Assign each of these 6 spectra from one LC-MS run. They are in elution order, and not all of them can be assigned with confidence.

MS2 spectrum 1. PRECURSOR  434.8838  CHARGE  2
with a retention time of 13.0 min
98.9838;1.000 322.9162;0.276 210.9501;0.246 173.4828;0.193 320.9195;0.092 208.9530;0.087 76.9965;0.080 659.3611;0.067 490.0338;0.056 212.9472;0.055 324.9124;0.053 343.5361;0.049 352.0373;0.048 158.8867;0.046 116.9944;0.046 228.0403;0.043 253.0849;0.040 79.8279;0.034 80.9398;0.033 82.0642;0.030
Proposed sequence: not identified

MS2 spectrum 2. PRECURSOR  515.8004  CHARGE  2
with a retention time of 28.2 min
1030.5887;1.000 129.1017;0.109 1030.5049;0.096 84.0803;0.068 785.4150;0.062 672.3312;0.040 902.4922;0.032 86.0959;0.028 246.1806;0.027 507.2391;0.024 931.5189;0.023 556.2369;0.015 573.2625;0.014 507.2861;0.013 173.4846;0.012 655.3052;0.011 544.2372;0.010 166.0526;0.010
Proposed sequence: KSQDNVIKV
How sure: highly likely, 95%
Labelled peaks: [(1030.59, "precursor"), (84.08, "imm. K-NH3"), (785.42, "b7"), (672.33, "b6"), (902.49, "y8"), (86.10, "imm. L/I"), (246.18, "y2"), (556.24, "b5-NH3"), (573.26, "b5"), (507.29, "precursor-NH3++"), (655.31, "b6-NH3")]

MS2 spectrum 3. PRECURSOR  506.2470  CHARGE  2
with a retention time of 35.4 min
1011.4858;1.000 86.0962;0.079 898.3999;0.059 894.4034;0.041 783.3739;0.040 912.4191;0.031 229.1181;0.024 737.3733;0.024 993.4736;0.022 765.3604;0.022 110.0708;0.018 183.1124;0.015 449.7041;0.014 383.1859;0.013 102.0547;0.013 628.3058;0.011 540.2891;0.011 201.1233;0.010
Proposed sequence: LDNERHEV
How sure: almost certain, 98%
Labelled peaks: [(1011.49, "precursor"), (86.10, "imm. L/I"), (898.40, "y7"), (894.40, "b7"), (783.37, "y6"), (229.12, "b2"), (737.37, "a6"), (765.36, "b6"), (110.07, "imm. H"), (449.70, "y7++"), (383.19, "b6++"), (102.05, "imm. E"), (628.31, "b5"), (540.29, "y4"), (201.12, "a2")]

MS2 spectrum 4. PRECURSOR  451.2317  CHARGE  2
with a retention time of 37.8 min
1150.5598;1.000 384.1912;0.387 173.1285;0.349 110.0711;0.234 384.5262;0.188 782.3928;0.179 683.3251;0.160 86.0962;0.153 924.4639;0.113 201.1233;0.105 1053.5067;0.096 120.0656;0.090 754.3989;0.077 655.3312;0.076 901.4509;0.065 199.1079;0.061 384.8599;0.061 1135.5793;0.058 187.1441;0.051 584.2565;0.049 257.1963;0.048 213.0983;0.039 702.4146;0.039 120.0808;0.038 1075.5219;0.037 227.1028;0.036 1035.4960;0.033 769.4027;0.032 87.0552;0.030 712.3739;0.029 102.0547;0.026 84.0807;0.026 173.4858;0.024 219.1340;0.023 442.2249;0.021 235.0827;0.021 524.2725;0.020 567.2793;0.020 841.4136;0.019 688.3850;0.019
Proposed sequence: GQHGGFVVT
How sure: more likely than not, 80%
Labelled peaks: [(110.07, "imm. H"), (782.39, "b8"), (683.33, "b7"), (201.12, "y2-H2O"), (120.07, "y1"), (754.40, "a8"), (655.33, "a7"), (901.45, "precursor"), (584.26, "b6"), (120.08, "imm. F"), (102.05, "y1-H2O"), (219.13, "y2"), (442.22, "precursor-H2O++")]

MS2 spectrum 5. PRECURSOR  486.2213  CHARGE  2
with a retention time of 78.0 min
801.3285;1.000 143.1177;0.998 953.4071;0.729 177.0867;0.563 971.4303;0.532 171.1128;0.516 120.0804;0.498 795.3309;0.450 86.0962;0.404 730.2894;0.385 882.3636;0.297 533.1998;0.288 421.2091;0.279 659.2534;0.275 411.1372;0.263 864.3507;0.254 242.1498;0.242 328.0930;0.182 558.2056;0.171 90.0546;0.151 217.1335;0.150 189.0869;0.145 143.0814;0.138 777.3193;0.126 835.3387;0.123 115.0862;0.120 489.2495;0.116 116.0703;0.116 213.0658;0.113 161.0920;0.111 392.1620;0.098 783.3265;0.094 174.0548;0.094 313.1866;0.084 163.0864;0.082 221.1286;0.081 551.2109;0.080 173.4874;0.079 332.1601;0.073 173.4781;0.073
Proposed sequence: GLAAKCFDM[Oxidation]
How sure: more likely than not, 65%
Labelled peaks: [(801.33, "y7"), (143.12, "a2"), (971.43, "precursor"), (171.11, "b2"), (120.08, "imm. F"), (86.10, "imm. L/I"), (730.29, "y6"), (659.25, "y5"), (242.15, "b3"), (143.08, "internal AA"), (115.09, "internal AA-CO"), (392.16, "y7-H2O++"), (313.19, "b4")]

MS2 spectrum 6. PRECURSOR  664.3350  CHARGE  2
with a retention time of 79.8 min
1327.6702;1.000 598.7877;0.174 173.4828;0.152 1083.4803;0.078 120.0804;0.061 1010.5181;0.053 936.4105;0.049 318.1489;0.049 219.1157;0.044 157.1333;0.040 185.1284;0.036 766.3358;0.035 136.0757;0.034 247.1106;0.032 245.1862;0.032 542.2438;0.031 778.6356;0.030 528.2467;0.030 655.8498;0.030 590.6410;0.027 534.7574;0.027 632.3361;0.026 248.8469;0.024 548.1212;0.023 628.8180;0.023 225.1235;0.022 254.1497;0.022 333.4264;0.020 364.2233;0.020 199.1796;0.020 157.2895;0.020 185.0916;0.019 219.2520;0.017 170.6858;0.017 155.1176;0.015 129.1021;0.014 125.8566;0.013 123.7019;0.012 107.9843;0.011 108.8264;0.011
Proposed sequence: M[Oxidation]VAPDKDYFLI
How sure: highly likely, 85%
Labelled peaks: [(598.79, "b10++"), (1083.48, "b9"), (120.08, "imm. F"), (1010.52, "y8"), (936.41, "b8"), (318.15, "b3"), (219.12, "a2"), (766.34, "internal PDKDYF"), (136.08, "imm. Y"), (247.11, "b2"), (245.19, "y2"), (542.24, "b9++"), (632.34, "precursor-CH4SO++"), (254.15, "b3-CH4SO")]

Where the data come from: The sample originates from Homo sapiens. Experimental condition: run type: fraction series; strain: SK-N-MC expressing HLA-A*02:01; material: cells; health: Ewing sarcoma; treatment: untreated; extract: HLA class I peptides (bb7.2 immunoprecipitation); fraction: 4. The peptides under study were measured in the absence of a protease digestion step. Acquired on Orbitrap Fusion.